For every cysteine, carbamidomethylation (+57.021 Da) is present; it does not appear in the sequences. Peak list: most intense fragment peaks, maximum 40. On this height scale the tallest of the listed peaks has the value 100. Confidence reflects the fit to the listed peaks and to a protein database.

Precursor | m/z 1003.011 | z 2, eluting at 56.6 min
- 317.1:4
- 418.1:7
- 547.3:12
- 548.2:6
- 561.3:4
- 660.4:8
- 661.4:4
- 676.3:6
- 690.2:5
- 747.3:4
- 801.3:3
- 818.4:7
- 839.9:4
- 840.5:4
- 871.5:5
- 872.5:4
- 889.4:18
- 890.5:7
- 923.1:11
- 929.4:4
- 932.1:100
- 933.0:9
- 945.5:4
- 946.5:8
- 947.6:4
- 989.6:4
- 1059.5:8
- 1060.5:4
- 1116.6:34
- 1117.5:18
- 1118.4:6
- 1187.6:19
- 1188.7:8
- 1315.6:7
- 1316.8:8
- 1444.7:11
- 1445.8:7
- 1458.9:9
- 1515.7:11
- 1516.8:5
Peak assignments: y3 (317.1); y4 (418.1); y5 (547.3); b6 (561.3); y6 (660.4); y6 M+1 (661.4); b7 (690.2); b8-NH3 (801.3); b8 (818.4); y16²⁺ (839.9); b9 (889.4); b9 M+1 (890.5); y18-H2O²⁺ (923.1); b10-NH3 (929.4); y18²⁺ (932.1); b10 (946.5); b10 M+1 (947.6); y10 (1059.5); y10 M+1 (1060.5); y11 (1116.6); b12 (1117.5); b12 M+1 (1118.4); y12 (1187.6); y12 M+1 (1188.7); y13 (1315.6); y14 (1444.7); y14 M+1 (1445.8); y15 (1515.7); y15 M+1 (1516.8)
Putative IDs:
- AAPSYAEQAGGNDLLETGIK (99%)
Mods: none; Molecular formula: C86H137N23O32; Calculated monoisotopic mass: 2003.9800 Da; Bonds covered: 13 of 19; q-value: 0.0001; Residues the ladder does not order: P3-S4, G11-N12, D13-L14, G18-K20

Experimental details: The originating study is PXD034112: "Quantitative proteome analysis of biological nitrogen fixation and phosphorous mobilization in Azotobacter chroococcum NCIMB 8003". Experimental condition: organism: Azotobacter chroococcum; strain: NCIMB 8003; material: cells. Cleavage enzyme: trypsin. Data were collected with CID fragmentation on Orbitrap Fusion. MS2 resolution: low (0.5 m/z tolerance).